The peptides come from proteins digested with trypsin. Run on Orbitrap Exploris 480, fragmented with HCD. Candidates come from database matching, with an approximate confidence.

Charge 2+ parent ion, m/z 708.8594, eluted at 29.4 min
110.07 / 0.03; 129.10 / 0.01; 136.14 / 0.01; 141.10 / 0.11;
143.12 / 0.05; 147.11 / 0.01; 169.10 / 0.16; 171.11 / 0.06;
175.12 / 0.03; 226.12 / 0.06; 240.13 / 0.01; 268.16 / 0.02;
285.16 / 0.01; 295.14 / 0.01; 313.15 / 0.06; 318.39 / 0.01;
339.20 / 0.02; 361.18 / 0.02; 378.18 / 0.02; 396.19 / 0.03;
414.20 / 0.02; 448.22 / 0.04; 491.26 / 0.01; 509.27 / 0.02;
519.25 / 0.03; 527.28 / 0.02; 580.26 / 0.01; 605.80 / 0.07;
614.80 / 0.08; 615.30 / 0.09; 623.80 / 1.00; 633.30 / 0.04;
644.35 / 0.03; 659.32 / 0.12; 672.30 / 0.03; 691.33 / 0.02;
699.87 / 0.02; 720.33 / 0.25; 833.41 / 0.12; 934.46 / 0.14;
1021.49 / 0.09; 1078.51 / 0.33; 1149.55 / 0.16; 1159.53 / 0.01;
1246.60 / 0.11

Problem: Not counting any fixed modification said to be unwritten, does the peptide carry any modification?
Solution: No reportable modification.

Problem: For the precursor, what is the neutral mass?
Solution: 1415.704 Da, which is the difference m/z − 1.00728 multiplied by 2.

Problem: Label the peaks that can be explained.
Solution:
mz,ion
141.10,int(AP-CO)
143.12,a2+
169.10,int(AP)
171.11,b2+
175.12,y1+
226.12,int(PAG)
240.13,int(APA)
268.16,b3+
313.15,int(PAGS)
339.20,b4+
361.18,y3+
414.20,int(PAGST)
448.22,y4+
519.25,y5+
527.28,int(PAGSTI)
614.80,y13-H2O++
615.30,y13-H2O++ M+1
623.80,y13++
633.30,y6+
659.32,y14++
720.33,y7+
833.41,y8+
934.46,y9+
1021.49,y10+
1078.51,y11+
1149.55,y12+
1246.60,y13+

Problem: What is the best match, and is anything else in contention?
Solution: VAPAGSTISNASGER [0.99]

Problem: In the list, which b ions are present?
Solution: b2, b3 and b4.

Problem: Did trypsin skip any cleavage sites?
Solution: There are none.

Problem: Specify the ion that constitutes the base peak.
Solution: m/z 623.80 represents y13++, namely the last 13 residues (PAGSTISNASGER), charge 2+.

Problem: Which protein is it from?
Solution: E3 ubiquitin-protein ligase MIB1 (Mib1, D3ZUV2), residues 400 to 414.